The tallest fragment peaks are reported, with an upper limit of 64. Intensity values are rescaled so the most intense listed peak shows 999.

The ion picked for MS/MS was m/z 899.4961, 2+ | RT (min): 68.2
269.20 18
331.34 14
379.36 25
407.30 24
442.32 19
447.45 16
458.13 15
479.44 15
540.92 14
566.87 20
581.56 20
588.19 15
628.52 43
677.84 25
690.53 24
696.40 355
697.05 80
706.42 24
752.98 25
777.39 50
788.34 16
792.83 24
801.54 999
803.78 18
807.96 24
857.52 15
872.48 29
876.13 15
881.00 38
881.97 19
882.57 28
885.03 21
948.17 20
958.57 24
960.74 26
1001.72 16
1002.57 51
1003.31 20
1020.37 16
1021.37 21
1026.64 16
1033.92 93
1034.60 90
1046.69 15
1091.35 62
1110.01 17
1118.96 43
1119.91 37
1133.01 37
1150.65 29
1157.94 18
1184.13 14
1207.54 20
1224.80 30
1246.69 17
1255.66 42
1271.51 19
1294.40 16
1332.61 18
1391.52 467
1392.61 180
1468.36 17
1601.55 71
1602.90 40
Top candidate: PVPLPSGEEGEYVLALK (confidence 99%)
Formula: C83H132N18O26
Precursor mass error: +12.0 ppm
Matched intensity: 61%
Source protein: DNA-directed RNA polymerase III subunit RPC7-like (POLR3GL, Q9BT43)
Protein positions: 48-64
Order not fixed by the main ion series: P1-V2, P5-S6, E9-E11, V13-K17
Matched peaks:
a(4)	379.36
b(4)	407.30
y(13)++	696.40
y(6)	706.42
y(14)++	752.98
b(8)	777.39
y(15)++	801.54
y(9)	1021.37
y(10)	1150.65
y(11)	1207.54
b(12)	1255.66
y(13)	1391.52
y(13) M+1	1392.61

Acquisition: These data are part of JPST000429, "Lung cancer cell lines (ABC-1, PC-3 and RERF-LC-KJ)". The sample was sourced from Homo sapiens. Experimental condition: strain: ABC-1; material: cells; health: lung adenocarcinoma. Cleavage enzyme: trypsin. The fragmentation method was CID, and the measurements were made on LTQ Orbitrap. Fragment masses are of low resolution, good to about 0.5 m/z.